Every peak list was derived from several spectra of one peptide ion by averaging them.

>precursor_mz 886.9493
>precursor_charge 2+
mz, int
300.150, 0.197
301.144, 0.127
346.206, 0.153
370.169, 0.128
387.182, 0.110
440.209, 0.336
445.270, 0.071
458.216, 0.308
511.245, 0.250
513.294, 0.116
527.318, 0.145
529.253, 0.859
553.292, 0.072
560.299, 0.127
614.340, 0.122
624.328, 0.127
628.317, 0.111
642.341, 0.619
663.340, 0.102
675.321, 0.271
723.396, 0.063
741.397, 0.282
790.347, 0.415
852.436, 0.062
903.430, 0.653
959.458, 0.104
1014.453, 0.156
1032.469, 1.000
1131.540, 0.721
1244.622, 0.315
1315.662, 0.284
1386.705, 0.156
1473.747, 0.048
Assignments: 346.206 (y3 +QAK), 445.270 (y4 +V), 560.299 (y5 +D), 675.321 (y6 +D), 790.347 (y7 +D), 903.430 (y8 +L), 1032.469 (y9 +E), 1131.540 (y10 +V), 1244.622 (y11 +L), 1315.662 (y12 +A), 1386.705 (y13 +A), 1473.747 (y14 +S), 300.150 (b3 +DIA), 387.182 (b4 +S), 458.216 (b5 +A), 529.253 (b6 +A), 642.341 (b7 +L), 741.397 (b8 +V), 1014.453 (y9-H2O), 440.209 (b5-H2O), 511.245 (b6-H2O), 624.328 (b7-H2O), 723.396 (b8-H2O), 852.436 (b9-H2O), 614.340 (a7), 301.144 (internal ASAA)
Hits:
1. DIASAALVELDDDVQAK - 99%
Modified residues: none; Chemical formula: C75H125N19O30; Explained intensity: 91%

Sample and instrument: The biological source of the sample is Zea mays. How were the ions fragmented? By CID.